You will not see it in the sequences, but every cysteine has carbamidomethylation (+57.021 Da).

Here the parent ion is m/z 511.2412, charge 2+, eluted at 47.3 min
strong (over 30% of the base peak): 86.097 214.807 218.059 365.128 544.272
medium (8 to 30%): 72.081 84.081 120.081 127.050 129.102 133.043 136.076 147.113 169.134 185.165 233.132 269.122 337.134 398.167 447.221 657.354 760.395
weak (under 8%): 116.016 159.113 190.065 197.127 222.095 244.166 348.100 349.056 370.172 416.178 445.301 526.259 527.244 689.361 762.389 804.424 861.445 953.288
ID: CGFLPGNEK [99%]
Modified residues: only the fixed ones; Molecular formula: C44H68N12O14S; Monoisotopic mass: 1020.4699 Da; Matched intensity: 69%; Backbone bonds with an ion: 6 of 8; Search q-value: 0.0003; Protein: Proteasome activator complex subunit 2 (PSME2, Q9UL46); Organism: Homo sapiens; Measured neutral mass: 1020.468 Da; Order not fixed by the main ion series: G6-E8
Peaks accounted for: 147.11 -> y1+, 447.22 -> y4+, 544.27 -> y5+, 657.35 -> y6+, 804.42 -> y7+, 861.45 -> y8+, 218.06 -> b2+, 365.13 -> b3+, 129.10 -> y1-H2O+, 526.26 -> y5-H2O+, 527.24 -> y5-NH3+, 133.04 -> a1+, 190.07 -> a2+, 337.13 -> a3+, 269.12 -> int. PGN, 398.17 -> int. PGNE, 84.08 -> immonium K-NH3, 86.10 -> immonium L/I, 120.08 -> immonium F

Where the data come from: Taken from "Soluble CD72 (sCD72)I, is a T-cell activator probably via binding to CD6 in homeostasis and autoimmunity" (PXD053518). The sample material stems from Homo sapiens. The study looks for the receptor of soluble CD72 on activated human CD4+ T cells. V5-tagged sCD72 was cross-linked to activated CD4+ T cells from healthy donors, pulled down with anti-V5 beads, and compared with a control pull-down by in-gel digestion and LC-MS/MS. Conditions of this sample: material: activated CD4+ T cells; clinical group: healthy; extract: anti-V5 immunoprecipitation, in-gel tryptic digest. The digesting enzyme was trypsin. MS2 spectra: HCD, acquired on Q Exactive HF.